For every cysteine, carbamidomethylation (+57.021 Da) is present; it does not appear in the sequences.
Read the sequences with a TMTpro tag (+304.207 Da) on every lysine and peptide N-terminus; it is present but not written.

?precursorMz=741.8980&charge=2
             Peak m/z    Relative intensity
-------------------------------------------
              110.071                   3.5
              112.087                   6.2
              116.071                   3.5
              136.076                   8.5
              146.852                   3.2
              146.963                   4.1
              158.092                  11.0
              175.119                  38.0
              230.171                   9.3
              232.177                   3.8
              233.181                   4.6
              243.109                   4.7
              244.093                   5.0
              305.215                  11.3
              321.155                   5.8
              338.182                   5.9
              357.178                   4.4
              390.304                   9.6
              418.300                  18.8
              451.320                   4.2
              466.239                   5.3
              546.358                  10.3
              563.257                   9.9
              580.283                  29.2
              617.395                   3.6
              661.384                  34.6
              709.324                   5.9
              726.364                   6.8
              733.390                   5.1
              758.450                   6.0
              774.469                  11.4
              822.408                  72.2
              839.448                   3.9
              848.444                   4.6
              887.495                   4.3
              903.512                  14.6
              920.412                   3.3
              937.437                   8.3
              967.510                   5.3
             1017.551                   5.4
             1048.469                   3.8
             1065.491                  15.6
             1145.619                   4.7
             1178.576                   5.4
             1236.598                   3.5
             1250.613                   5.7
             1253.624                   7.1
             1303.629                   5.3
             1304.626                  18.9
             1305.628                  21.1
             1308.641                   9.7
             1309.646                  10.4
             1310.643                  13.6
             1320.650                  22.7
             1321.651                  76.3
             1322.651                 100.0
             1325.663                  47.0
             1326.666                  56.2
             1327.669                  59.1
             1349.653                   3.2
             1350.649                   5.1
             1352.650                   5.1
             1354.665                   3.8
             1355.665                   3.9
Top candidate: LQDLENQYR - 0.99
Monoisotopic mass: 1481.7799 Da
Precursor mass error: +1.0 ppm
Bonds covered: 8 of 8
Source protein: Kinesin-like protein KIF1C (KIF1C, O43896)
Position in protein: 647-655
Taxon: Homo sapiens
Explained peaks:
112.087: Imm-R-NH3
136.076: Imm-Y
158.092: y1-NH3
175.119: y1
305.215: tag ion
321.155: y2-NH3
338.182: y2
357.178: int QDL
390.304: a1
418.300: b1
466.239: y3
546.358: b2
563.257: y4-NH3
580.283: y4
661.384: b3
709.324: y5
733.390: precursor-NH3^2
774.469: b4
822.408: y6
903.512: b5
920.412: y7-NH3
937.437: y7
1017.551: b6
1048.469: y8-NH3
1065.491: y8
1145.619: b7

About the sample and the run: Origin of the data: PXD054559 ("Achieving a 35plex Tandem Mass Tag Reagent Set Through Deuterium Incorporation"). Material from Homo sapiens was analysed. Experimental condition: material: cells. Digestion was done with trypsin. Precursor fragmentation: HCD.